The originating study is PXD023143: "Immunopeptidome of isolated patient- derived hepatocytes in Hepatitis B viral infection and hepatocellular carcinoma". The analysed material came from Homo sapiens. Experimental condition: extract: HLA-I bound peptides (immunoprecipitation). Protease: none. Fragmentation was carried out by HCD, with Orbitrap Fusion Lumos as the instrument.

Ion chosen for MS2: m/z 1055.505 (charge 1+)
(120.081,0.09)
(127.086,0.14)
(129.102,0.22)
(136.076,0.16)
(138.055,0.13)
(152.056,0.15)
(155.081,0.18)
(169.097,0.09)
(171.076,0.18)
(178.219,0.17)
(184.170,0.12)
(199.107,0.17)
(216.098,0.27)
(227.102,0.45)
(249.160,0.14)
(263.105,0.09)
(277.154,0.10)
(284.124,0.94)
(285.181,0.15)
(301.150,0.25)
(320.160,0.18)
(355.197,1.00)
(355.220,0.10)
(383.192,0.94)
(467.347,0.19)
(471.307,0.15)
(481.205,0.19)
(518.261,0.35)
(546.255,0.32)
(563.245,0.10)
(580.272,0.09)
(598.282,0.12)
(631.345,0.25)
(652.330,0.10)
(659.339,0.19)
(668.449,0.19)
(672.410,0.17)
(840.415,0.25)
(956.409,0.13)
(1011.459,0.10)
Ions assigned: y7 at 840.415, b2 +SQ at 216.098, b6 at 598.282, y2-H2O at 277.154, b5-H2O at 481.205, b6-H2O at 580.272, imm(Y) at 136.076
Top hit: SQPEGVYLY (0.90)
Modified residues: none; Chemical formula: C49H70N10O16; From protein: Histidine ammonia-lyase (HAL, P42357); Precursor neutral mass: 1054.498 Da